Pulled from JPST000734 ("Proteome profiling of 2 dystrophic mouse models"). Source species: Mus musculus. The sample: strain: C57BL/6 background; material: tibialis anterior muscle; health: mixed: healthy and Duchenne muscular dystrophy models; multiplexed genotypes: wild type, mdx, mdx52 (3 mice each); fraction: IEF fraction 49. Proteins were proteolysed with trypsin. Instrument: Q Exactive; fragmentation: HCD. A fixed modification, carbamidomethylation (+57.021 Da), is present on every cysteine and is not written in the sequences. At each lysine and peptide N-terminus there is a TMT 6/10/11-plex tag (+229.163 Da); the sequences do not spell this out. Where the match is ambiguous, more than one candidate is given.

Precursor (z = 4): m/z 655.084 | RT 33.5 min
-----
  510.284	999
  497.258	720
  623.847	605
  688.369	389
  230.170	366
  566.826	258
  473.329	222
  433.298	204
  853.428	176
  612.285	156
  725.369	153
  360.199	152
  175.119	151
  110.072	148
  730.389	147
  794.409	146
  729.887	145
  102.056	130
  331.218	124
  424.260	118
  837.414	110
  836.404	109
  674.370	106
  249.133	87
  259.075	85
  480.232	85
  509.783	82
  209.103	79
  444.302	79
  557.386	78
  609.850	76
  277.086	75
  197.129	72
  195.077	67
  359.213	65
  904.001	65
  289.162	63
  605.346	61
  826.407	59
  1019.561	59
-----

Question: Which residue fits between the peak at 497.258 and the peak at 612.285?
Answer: Spacing 115.027 -> asparagine (N) with deamidation, residue mass 115.027.

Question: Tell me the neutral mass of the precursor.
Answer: 2616.307 Da. Working: subtract the proton mass 1.00728 from the m/z, then multiply by 4.

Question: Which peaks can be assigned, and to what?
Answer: y1 +R at 175.119; y2 +N at 289.162; y3 +A at 360.199; y4 +H at 497.258; y4^2 at 249.133; y5 +N[+0.9840] at 612.285; y6 +L at 725.369; y7 +Q at 853.428; b3^2 +KME at 424.260; b5 +GD at 1019.561; b5^2 at 510.284; b6^2 +L at 566.826; b7^2 +N at 623.847; b8^2 +E at 688.369; b10^2 +M[+15.9949]E at 826.407; y4-17 at 480.232; y7-17 at 836.404; HA internal at 209.103; EM[+15.9949]-18 internal at 259.075; EM[+15.9949] internal at 277.086; immonium E at 102.056; immonium H at 110.072; cleaved tag at 230.170; y7-17 iso1 at 837.414

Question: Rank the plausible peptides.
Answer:
  KMEGDLNEM[+15.9949]EIQLN[+0.9840]HANR, secure

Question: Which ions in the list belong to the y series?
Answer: y1, y2, y3, y4, y5, y6 and y7.

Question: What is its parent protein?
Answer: Myosin-4 (Myh4, Q5SX39), residues 1621 to 1638; it is shared, with other genes numbering 1.

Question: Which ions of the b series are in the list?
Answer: b3, b5, b6, b7, b8 and b10.

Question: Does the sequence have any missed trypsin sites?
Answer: The sequence shows 1: after K1.